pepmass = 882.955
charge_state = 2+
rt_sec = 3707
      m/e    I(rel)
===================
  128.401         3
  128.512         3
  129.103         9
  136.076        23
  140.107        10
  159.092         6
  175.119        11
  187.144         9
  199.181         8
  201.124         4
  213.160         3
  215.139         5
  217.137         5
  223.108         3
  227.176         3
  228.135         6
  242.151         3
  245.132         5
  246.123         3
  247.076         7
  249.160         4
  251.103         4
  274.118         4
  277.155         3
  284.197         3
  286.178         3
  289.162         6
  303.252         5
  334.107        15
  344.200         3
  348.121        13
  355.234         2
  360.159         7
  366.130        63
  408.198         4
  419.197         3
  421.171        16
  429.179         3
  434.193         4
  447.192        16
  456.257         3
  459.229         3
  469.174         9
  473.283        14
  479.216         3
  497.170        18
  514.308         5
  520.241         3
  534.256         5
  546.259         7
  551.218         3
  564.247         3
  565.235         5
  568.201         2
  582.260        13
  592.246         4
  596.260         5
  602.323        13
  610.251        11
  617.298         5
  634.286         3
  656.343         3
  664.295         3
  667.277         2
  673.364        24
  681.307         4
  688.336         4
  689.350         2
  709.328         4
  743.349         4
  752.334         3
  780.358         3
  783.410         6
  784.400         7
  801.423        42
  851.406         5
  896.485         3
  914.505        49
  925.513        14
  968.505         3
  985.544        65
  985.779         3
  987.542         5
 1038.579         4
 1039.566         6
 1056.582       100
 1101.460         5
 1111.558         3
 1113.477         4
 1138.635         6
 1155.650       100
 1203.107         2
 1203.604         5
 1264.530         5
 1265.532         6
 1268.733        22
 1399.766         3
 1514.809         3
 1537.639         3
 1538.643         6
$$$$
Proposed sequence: YSDMIVAAIQAEK[+56.0262]NR (probable)
Elemental formula: C76H125N21O25S
Bond coverage: 13 of 14
Protein match: Histone H1.0 (H1-0, P07305)
Residues the ladder does not order: Y1-S2
Fragment assignments: 136.076 [imm Y], 175.119 [y1], 213.160 [internal IV], 217.137 [internal MI-CO], 223.108 [a2], 242.151 [internal IQ], 245.132 [internal MI], 247.076 [internal DM], 251.103 [b2], 284.197 [internal IVA], 289.162 [y2], 334.107 [internal SDM], 344.200 [internal MIV], 348.121 [b3-H2O], 355.234 [internal IVAA], 360.159 [internal DMI], 366.130 [b3], 447.192 [internal SDMI], 456.257 [y3-NH3], 459.229 [internal DMIV], 469.174 [a4], 473.283 [y3], 497.170 [b4], 582.260 [a5], 592.246 [b5-H2O], 602.323 [y4], 610.251 [b5], 656.343 [y5-NH3], 673.364 [y5], 709.328 [b6], 780.358 [b7], 783.410 [y6-H2O], 784.400 [y6-NH3], 801.423 [y6], 914.505 [y7], 985.544 [y8], 1038.579 [y9-H2O], 1056.582 [y9], 1155.650 [y10], 1268.733 [y11], 1399.766 [y12], 1514.809 [y13]

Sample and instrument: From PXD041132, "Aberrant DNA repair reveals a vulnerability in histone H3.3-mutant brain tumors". The analysed material came from Homo sapiens. Digestion: trypsin. Instrument = Q Exactive HF; fragmentation = HCD.